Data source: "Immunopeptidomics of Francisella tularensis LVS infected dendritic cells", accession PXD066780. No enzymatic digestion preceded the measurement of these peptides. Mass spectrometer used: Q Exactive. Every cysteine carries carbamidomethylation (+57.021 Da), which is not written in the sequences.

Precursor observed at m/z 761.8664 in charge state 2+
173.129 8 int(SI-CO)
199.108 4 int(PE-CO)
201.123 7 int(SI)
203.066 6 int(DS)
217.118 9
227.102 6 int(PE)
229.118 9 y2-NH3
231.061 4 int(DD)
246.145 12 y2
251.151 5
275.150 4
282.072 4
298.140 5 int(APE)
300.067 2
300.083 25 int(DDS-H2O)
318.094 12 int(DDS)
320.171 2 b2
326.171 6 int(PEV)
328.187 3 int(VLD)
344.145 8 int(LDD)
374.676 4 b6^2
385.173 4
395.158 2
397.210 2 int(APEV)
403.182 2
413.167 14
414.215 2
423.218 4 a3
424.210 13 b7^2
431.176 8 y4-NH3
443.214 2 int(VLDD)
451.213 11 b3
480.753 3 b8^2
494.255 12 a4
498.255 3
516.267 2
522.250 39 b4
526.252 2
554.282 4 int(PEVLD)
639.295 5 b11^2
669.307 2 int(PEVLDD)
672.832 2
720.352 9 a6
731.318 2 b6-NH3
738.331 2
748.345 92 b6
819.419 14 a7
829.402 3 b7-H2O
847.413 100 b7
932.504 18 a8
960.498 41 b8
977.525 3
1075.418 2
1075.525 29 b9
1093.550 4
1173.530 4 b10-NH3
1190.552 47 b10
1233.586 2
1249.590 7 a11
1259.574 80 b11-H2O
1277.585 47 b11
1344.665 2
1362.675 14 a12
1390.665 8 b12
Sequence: RYMAPEVLDDSIN
ID confidence: very strong, 99%
PTMs: none; Theoretical neutral mass: 1521.7133 Da; Share of listed intensity explained: 92%; Cleavages seen: 10 of 12; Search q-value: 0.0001; Organism: Mus musculus; Precursor neutral mass: 1521.718 Da